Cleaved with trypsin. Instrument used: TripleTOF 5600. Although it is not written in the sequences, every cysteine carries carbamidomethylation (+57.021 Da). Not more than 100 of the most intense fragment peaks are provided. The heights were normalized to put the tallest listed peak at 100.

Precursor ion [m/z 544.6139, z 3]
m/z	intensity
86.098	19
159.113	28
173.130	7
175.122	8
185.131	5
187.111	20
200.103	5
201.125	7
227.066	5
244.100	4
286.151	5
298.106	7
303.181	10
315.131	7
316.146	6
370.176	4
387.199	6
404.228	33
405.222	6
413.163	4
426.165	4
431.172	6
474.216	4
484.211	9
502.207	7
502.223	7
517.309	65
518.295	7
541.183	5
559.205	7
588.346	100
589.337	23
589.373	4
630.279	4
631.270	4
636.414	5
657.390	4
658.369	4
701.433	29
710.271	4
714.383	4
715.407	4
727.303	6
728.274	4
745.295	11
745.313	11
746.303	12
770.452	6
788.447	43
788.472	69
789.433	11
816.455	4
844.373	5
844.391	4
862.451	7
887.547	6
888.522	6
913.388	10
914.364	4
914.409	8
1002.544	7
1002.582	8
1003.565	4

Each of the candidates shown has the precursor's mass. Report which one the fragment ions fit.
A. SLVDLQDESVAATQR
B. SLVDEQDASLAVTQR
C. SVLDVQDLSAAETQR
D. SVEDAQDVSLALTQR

D - SVEDAQDVSLALTQR.

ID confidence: 0.99
Peak assignments:
175.12 y1
303.18 y2
404.23 y3
517.31 y4
588.35 y5
701.43 y6
788.47 y7
887.55 y8
1002.54 y9
187.11 b2
316.15 b3
431.17 b4
502.21 b5
630.28 b6
745.30 b7
844.37 b8
286.15 y2-NH3
387.20 y3-NH3
770.45 y7-H2O
413.16 b4-H2O
484.21 b5-H2O
727.30 b7-H2O
728.27 b7-NH3
913.39 b9-H2O
914.36 b9-NH3
159.11 a2
173.13 internal-SL-CO
185.13 internal-LA
200.10 internal-AQ
201.13 internal-SL
315.13 internal-DAQ
86.10 imm L/I